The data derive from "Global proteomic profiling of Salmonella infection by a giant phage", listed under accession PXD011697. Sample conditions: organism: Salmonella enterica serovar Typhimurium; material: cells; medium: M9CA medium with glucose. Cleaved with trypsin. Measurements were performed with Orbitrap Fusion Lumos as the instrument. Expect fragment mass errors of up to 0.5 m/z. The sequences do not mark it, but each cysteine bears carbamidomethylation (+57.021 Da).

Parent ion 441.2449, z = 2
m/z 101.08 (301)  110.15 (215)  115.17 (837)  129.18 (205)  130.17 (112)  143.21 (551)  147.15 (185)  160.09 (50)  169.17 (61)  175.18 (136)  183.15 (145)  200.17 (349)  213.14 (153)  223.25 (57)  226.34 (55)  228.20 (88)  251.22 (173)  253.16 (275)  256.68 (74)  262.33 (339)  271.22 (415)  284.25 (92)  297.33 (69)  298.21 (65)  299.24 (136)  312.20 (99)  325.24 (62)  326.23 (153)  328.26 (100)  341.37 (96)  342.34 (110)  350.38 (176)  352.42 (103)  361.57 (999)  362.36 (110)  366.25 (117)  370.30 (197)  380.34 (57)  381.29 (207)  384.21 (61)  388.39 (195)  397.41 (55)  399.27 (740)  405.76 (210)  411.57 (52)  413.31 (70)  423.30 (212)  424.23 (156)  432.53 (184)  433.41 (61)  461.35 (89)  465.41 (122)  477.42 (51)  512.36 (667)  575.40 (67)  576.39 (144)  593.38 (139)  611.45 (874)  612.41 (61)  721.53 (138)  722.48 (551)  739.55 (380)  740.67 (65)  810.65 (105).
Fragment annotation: [(147.15, "y1 +K"), (262.33, "y2 +D"), (399.27, "y3 +H"), (512.36, "y4 +L"), (256.68, "y4^2+"), (611.45, "y5 +V"), (739.55, "y6 +Q"), (810.65, "y7 +A"), (405.76, "y7^2+"), (143.21, "b2 +AA"), (271.22, "b3 +Q"), (370.30, "b4 +V"), (129.18, "y1-H2O"), (381.29, "y3-H2O"), (593.38, "y5-H2O"), (297.33, "y5-H2O^2+"), (721.53, "y6-H2O"), (722.48, "y6-NH3"), (253.16, "b3-H2O"), (465.41, "b5-H2O"), (115.17, "a2"), (342.34, "a4"), (432.53, "precursor-H2O^2+"), (110.15, "imm. H"), (612.41, "y5 isotope"), (740.67, "y6 isotope")]
Call: AAQVLHDK (almost certain)
Elemental formula: C38H64N12O12
Calculated monoisotopic mass: 880.4767 Da
Matched intensity: 60%
Neutral mass: 880.475 Da